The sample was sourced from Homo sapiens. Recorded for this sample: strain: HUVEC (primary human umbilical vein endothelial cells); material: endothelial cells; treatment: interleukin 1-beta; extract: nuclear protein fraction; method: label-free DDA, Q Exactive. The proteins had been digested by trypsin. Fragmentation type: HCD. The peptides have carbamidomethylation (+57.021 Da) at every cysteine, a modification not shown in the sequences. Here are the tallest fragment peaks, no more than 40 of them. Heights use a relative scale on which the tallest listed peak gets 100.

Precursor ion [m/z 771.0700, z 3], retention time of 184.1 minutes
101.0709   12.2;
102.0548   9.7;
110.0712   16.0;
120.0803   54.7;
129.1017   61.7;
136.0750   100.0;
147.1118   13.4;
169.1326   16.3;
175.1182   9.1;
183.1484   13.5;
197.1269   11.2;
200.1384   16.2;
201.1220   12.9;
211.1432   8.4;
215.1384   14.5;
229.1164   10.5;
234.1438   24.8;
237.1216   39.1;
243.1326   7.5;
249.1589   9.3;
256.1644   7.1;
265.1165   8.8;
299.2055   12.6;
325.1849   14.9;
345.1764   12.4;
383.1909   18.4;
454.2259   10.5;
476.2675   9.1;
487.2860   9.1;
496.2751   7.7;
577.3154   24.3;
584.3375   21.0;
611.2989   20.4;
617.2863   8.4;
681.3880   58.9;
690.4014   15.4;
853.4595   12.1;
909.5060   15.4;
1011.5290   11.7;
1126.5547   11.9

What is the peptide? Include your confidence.
AKVPLGDLDLYDGTYITLESK - 0.90

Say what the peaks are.
102.0548 imm E, 129.1017 y1-H2O+, 136.0750 imm Y, 147.1118 y1+, 169.1326 internal-VP-CO, 183.1484 internal-PL-CO, 197.1269 internal-VP, 200.1384 b2+, 201.1220 internal-DL-CO, 211.1432 internal-PL, 215.1384 internal-IT, 229.1164 internal-DL, 234.1438 y2+, 237.1216 internal-TY-CO, 243.1326 internal-LE, 265.1165 internal-TY, 299.2055 b3+, 345.1764 y3-H2O+, 383.1909 internal-PLGD, 476.2675 y4+, 496.2751 internal-PLGDL, 577.3154 y5+, 611.2989 internal-PLGDLD, 681.3880 b7+, 690.4014 y6+, 853.4595 y7+, 909.5060 b9+, 1011.5290 y9+, 1126.5547 y10+

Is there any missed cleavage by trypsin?
The missed-cleavage count is 1, with no cut after K2.